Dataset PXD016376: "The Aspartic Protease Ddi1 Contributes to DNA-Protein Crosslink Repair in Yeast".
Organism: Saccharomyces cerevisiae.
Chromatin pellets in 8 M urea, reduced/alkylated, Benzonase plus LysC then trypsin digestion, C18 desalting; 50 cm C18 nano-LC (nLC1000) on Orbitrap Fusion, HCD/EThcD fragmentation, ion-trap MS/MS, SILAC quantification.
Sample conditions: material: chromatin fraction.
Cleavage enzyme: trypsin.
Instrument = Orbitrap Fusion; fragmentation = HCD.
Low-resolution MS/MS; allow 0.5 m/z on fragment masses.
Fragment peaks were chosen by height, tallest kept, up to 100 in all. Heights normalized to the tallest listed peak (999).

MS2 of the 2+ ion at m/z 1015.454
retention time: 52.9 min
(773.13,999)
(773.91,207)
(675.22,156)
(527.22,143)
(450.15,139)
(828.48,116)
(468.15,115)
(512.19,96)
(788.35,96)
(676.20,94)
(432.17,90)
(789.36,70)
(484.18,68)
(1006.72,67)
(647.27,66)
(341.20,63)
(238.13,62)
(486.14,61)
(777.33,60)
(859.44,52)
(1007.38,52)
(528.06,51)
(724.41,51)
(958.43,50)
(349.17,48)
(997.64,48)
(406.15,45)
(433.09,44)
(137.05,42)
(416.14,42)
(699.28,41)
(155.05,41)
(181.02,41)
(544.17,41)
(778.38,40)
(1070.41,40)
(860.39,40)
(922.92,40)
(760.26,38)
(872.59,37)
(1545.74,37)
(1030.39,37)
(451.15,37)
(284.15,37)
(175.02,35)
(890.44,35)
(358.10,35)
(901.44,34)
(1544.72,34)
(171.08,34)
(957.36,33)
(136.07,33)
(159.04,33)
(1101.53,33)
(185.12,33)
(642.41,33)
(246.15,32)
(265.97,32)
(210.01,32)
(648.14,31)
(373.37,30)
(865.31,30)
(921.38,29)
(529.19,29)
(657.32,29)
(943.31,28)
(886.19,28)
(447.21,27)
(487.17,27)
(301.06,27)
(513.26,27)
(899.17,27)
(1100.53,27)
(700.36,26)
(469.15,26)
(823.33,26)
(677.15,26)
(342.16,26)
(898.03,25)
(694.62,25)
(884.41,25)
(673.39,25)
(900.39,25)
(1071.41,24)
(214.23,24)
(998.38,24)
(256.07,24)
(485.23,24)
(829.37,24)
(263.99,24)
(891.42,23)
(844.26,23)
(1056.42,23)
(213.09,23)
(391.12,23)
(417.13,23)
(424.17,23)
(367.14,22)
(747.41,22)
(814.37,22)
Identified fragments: {"y1 +K[Label:13C(6)15N(2)]": 155.05, "y2 +E": 284.15, "y3 +G": 341.20, "y4 +W": 527.22, "y5 +D": 642.41, "y6 +G": 699.28, "y8 +EE": 957.36, "y9 +L": 1070.41, "b5": 512.19, "b6 +Y": 675.22, "b7 +I": 788.35, "b8 +A": 859.44, "b2-H2O": 171.08, "b6-H2O": 657.32, "a5": 484.18, "a6": 647.27, "y7 or y14 2+": 828.48, "imm(Y)": 136.07, "imm(W)": 159.04, "b5 iso1": 513.26, "y4 iso1": 528.06, "y9 iso1": 1071.41}
What it could be:
- MGADHYIATLEEGDWGEK[Label:13C(6)15N(2)] (prob. 99%)
Formula: C82[13C]6H128N20[15N]2O31S; Explained intensity: 24%; Bond coverage: 12 of 17; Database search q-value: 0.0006; Precursor neutral mass: 2028.893 Da